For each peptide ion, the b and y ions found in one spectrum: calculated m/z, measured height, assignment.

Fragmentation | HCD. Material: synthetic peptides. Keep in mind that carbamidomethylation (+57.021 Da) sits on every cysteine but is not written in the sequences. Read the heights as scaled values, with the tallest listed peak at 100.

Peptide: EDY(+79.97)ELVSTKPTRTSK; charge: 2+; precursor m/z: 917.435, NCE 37
147.1128	2	y_1
234.1448	2	y_2
245.0768	8	b_2
335.1925	3	y_3
488.1065	31	b_3
491.2936	3	y_4
503.2880	4	y_9^2
552.8222	2	y_10^2
592.3413	3	y_5
609.3643	3	y_11^2
617.1490	36	b_4
673.8856	2	y_12^2
689.3940	71	y_6
730.2332	11	b_5
795.4004	2	y_13^2
817.4890	20	y_7
829.3015	2	b_6
844.3824	2	b_14^2
918.5367	22	y_8
1005.5687	100	y_9
1104.6372	45	y_10
1217.7212	16	y_11
1346.7638	4	y_12

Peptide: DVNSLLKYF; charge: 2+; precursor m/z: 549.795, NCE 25
166.0863	65	y_1
215.1026	81	b_2
329.1496	87	y_2
385.7240	5	b_7^2
416.1776	25	b_4
442.7475	21	y_7^2
457.2445	55	y_3
467.2556	2	b_8^2
492.2816	2	y_8^2
529.2617	23	b_5
570.3286	75	y_4
642.3457	29	b_6
683.4127	33	y_5
770.4407	49	b_7
884.4876	100	y_7
933.5040	43	b_8

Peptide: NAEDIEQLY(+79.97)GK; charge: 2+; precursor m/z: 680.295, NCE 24
147.1128	3	y_1
186.0873	66	b_2
204.1343	28	y_2
315.1299	31	b_3
430.1569	39	b_4
447.1639	41	y_3
543.2409	21	b_5
560.2480	29	y_4
587.7550	15	y_9^2
623.2736	15	y_10^2
672.2835	22	b_6
688.3066	19	y_5
800.3421	9	b_7
817.3492	78	y_6
930.4332	41	y_7
1045.4602	100	y_8
1174.5028	72	y_9